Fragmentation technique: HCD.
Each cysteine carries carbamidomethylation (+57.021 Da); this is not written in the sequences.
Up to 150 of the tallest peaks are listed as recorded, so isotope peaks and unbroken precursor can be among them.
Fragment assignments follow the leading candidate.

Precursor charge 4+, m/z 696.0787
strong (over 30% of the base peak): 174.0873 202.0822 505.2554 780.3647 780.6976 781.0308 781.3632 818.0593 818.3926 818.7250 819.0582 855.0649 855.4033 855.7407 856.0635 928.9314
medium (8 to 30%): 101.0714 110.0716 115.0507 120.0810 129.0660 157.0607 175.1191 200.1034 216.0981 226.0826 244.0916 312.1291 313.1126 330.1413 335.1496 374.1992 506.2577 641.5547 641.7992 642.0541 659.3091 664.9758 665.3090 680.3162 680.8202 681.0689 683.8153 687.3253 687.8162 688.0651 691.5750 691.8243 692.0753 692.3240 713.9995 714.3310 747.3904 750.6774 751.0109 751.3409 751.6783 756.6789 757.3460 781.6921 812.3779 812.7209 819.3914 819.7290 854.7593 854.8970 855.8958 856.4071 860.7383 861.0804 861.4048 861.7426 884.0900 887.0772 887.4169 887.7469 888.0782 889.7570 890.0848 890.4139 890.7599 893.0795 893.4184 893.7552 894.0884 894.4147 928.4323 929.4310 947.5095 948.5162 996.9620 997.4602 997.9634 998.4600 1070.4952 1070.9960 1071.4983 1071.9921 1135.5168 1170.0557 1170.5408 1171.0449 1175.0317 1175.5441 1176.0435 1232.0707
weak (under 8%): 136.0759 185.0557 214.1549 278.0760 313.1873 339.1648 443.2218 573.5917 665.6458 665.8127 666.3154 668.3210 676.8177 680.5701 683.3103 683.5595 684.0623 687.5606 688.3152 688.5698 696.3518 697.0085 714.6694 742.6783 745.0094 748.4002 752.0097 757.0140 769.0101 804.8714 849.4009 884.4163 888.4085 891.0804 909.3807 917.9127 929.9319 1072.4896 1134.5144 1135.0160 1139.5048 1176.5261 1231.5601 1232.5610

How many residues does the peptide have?
The peptide has 23 residues.

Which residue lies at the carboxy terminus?
L/I, that is, leucine or isoleucine.

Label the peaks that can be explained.
854.8970	y14++
928.4323	y15++ +F
996.9620	y16++ +H
664.9758	y16+++
1070.4952	y17++ +F
713.9995	y17+++
1134.5144	y18++ +Q
756.6789	y18+++
1170.0557	y19++ +A
780.3647	y19+++
818.0593	y20+++ +L
860.7383	y21+++ +Q
889.7570	y22+++ +S
202.0822	b2 +NS
330.1413	b3 +Q
443.2218	b4 +L
185.0557	b2-NH3
312.1291	b3-H2O
313.1126	b3-NH3
909.3807	b15-H2O++
174.0873	a2
691.5750	parent-H2O++++
691.8243	parent-NH3++++
101.0714	immonium Q
110.0716	immonium H
120.0810	immonium F
665.3090	y16+++ isotope
665.6458	y16+++ 2nd isotope
692.0753	parent-NH3++++ isotope
692.3240	parent-NH3++++ 2nd isotope
714.3310	y17+++ isotope
714.6694	y17+++ 2nd isotope
757.0140	y18+++ isotope
757.3460	y18+++ 2nd isotope
780.6976	y19+++ isotope
781.0308	y19+++ 2nd isotope
781.3632	y19+++ 3rd isotope
818.3926	y20+++ isotope
818.7250	y20+++ 2nd isotope
819.0582	y20+++ 3rd isotope
861.0804	y21+++ isotope
890.0848	y22+++ isotope
890.4139	y22+++ 2nd isotope
928.9314	y15++ isotope
929.4310	y15++ 2nd isotope
929.9319	y15++ 3rd isotope
997.4602	y16++ isotope
997.9634	y16++ 2nd isotope
998.4600	y16++ 3rd isotope
1070.9960	y17++ isotope
1071.4983	y17++ 2nd isotope
1071.9921	y17++ 3rd isotope
1135.0160	y18++ isotope
1135.5168	y18++ 2nd isotope

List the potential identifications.
NSQLAQFHFTN[Deamidated]RDCDSLKGLCRI (0.90)

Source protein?
Prostate tumor-overexpressed gene 1 protein (PTOV1, Q86YD1), residues 159 to 181.

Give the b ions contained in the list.
b2, b3 and b4.

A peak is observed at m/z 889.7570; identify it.
m/z 889.7570 = y22+++; the last 22 residues (SQLAQFHFTNRDCDSLKGLCRI), charge 3+.

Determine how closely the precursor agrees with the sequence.
m/z calculated: 696.0853. Resulting error: -9.5 ppm.